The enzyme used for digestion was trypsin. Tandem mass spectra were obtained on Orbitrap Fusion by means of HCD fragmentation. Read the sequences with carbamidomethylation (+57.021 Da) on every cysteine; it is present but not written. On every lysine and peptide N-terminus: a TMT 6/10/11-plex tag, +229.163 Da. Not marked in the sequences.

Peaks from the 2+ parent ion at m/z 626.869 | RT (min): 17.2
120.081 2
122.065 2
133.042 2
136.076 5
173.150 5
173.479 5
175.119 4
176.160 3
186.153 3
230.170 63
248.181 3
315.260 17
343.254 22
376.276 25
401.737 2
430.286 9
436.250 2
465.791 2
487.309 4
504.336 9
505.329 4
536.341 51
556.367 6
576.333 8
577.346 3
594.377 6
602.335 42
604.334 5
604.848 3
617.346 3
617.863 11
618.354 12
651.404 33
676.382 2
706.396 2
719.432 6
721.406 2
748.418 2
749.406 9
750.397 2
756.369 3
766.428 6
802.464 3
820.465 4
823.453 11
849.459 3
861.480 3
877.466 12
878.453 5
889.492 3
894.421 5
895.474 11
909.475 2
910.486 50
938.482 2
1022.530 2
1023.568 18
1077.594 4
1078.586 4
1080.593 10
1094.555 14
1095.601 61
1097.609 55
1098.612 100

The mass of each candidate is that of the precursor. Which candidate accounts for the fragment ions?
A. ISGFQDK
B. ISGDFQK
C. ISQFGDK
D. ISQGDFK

B
b and y ions with a match: 8 for A, 12 for B, 6 for C and 6 for D.

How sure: 0.99
Ions assigned: 230.170 = whole tag, 910.486 = y6, 602.335 = b4, 651.404 = y3, 376.276 = y1, 343.254 = b1, 315.260 = a1, 618.354 = parent-NH3²⁺, 877.466 = b6, 823.453 = y5, 617.863 = parent-H2O²⁺, 504.336 = y2, 430.286 = b2, 749.406 = b5, 766.428 = y4, 487.309 = b3, 120.081 = imm(F), 748.418 = y4-H2O, 721.406 = a5